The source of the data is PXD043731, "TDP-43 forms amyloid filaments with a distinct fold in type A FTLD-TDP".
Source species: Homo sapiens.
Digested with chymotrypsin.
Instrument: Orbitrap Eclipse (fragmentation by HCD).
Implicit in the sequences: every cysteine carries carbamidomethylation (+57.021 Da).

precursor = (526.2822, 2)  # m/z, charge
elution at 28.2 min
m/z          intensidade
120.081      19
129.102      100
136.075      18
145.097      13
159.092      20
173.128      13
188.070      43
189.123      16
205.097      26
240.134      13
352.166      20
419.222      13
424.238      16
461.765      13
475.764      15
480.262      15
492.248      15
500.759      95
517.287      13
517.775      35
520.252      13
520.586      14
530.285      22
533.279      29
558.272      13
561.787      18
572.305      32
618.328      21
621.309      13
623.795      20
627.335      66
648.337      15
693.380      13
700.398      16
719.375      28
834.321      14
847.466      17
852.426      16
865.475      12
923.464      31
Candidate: KADEKKFW
Estimated confidence: very strong
Chemical formula: C50H74N12O13
Theoretical neutral mass: 1050.5498 Da
Precursor error: +0.0 ppm
Intensity explained: 24%
Bond coverage: 5 of 7
Protein: Albumin (ALB, P02769)
Location: 151-158
Organism: Bos taurus
Measured neutral mass: 1050.550 Da
Assignments:
205.097  y1
352.166  y2
480.262  y3
852.426  y6
923.464  y7
572.305  b5
700.398  b6
847.466  b7
424.238  b7++
120.081  immonium F
159.092  immonium W